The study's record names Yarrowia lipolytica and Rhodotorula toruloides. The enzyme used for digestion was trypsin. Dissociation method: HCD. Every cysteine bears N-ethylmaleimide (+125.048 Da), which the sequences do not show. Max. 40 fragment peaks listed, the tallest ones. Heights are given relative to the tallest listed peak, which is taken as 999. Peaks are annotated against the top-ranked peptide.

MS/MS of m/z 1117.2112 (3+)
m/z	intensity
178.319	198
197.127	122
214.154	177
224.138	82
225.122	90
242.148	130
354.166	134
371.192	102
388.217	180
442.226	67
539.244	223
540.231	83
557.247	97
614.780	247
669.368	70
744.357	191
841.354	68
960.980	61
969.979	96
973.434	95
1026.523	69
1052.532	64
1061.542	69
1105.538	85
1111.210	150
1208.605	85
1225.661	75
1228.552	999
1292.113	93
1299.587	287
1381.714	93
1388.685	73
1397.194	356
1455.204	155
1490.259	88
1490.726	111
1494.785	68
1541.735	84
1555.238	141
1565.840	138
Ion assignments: a2 (214.154); b2-H2O (224.138); b2-NH3 (225.122); b2 (242.148); b3-NH3 (354.166); b3 (371.192); y4 (388.217); b4 (442.226); b5-H2O (539.244); b5-NH3 (540.231); b5 (557.247); y13++ (614.780); internal-PISSQR (669.368); y8 (744.357); b19-NH3++ (960.980); y10 (973.434); b21-H2O++ (1052.532); b21++ (1061.542); precursor-H2O+++ (1111.210); b11-NH3 (1208.605); y13 (1228.552); y27++ (1292.113); y14 (1299.587); y29-NH3++ (1388.685); y29++ (1397.194); b15-NH3 (1490.726); y16 (1541.735)
Call: QLEADPISSQRPGAGSTIEIAPSANDGGQNPSGK [0.90]
Elemental formula: C138H225N43O54; Calculated mass: 3348.6182 Da; Precursor mass error: -1.9 ppm; Matched intensity: 76%; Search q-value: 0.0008; Residues whose order the peaks leave open: Q1-L2, P6-I7, S8-I18, E19-I20, P22-A24, N25-D26, G27-N30, P31-K34